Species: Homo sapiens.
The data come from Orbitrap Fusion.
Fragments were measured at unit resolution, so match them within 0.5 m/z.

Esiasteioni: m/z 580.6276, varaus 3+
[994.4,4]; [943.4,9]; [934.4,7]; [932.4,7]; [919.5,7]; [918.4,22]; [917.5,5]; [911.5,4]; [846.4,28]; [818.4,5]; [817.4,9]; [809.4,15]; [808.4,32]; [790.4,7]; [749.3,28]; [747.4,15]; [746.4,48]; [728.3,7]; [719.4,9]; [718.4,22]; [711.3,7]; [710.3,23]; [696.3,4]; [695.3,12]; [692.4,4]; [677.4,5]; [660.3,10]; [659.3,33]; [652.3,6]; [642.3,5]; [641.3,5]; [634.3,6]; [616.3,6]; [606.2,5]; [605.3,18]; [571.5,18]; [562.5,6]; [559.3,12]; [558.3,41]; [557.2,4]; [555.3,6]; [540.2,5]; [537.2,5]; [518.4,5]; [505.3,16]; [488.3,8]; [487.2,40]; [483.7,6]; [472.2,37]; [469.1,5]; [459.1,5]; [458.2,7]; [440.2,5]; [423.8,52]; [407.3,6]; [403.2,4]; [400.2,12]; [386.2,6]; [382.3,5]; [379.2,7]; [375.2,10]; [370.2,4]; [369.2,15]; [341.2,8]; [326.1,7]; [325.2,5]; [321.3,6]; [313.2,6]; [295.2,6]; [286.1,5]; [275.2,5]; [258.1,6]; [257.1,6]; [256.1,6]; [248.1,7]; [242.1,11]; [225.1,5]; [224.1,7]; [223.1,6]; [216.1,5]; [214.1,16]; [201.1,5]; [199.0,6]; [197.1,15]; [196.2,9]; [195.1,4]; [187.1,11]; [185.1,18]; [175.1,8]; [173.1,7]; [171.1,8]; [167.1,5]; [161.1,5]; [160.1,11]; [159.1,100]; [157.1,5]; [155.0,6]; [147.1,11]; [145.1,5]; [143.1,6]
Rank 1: SSEK(+8)PTGLWSTASSQR(+10) (confident, 99%)
Calculated monoisotopic mass: 1738.8605 Da
Explained intensity: 43%
Cleavages seen: 12 of 15
Protein match: LIM domain-containing protein 1 (LIMD1, Q9UGP4)
Location: 255-270
Species: Homo sapiens
Order not shown by the fragments: E3-K4, T6-G7
Ion assignments:
a2	147.1
imm. W	159.1
y1-H2O	167.1
b2	175.1
y1	185.1
b3-H2O	286.1
y2-H2O	295.2
y2	313.2
y3	400.2
b4	440.2
y4	487.2
y4 isotope	488.3
b5	537.2
y5-H2O	540.2
y5	558.3
y5 isotope	559.3
y6	659.3
y6 isotope	660.3
b7-H2O	677.4
b7	695.3
b7 isotope	696.3
y13-NH3++ or y13-H2O++	710.3
y7-H2O	728.3
y7	746.4
y7 isotope	747.4
b8	808.4
b8 isotope	809.4
y8	932.4
b9	994.4